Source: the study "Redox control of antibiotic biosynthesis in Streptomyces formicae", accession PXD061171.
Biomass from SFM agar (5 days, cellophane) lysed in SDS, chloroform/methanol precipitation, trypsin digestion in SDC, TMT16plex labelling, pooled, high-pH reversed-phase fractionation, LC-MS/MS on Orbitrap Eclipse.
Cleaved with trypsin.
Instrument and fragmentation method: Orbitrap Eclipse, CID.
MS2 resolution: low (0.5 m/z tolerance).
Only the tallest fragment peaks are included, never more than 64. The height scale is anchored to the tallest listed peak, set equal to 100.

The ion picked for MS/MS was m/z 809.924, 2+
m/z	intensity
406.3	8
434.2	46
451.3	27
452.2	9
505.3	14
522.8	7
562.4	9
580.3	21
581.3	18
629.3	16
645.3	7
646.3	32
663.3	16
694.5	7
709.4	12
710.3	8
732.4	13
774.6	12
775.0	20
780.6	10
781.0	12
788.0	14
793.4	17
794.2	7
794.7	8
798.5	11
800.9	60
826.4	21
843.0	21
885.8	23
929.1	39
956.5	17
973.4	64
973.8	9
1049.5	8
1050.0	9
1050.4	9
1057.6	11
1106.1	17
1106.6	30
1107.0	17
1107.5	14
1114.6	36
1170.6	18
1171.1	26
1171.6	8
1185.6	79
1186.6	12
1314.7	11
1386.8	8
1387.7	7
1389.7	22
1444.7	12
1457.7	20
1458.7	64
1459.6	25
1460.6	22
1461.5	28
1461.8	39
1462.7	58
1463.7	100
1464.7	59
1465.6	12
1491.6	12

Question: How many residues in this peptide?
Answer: The peptide has 12 residues.

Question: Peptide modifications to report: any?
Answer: Yes, the peptide carries a TMTpro tag on the N-terminus.

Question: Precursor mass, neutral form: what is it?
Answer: First m/z − 1.00728, then × 2: 1617.833 Da.

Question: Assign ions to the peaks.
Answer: y6 at 646.3, y7 at 793.4, y8 at 956.5, y9 at 1057.6, y10 at 1114.6, y11 at 1185.6, b1 at 434.2, b2 at 505.3, b3 at 562.4, b4 at 663.3, b5 at 826.4, b6 at 973.4, b11 at 1444.7, y6-17 at 629.3, b4-18 at 645.3, a1 at 406.3, a5 at 798.5, parent-18^2 at 800.9, y7 13C at 794.2, y11 13C at 1186.6

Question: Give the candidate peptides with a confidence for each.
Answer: [TMTpro]-EAGTYFPSLSSR
Conf.: 0.99

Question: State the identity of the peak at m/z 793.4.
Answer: At m/z 793.4 the ion is y7, which denotes the last 7 residues (FPSLSSR), charge 1+.

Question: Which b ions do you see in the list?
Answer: b1, b2, b3, b4, b5, b6 and b11.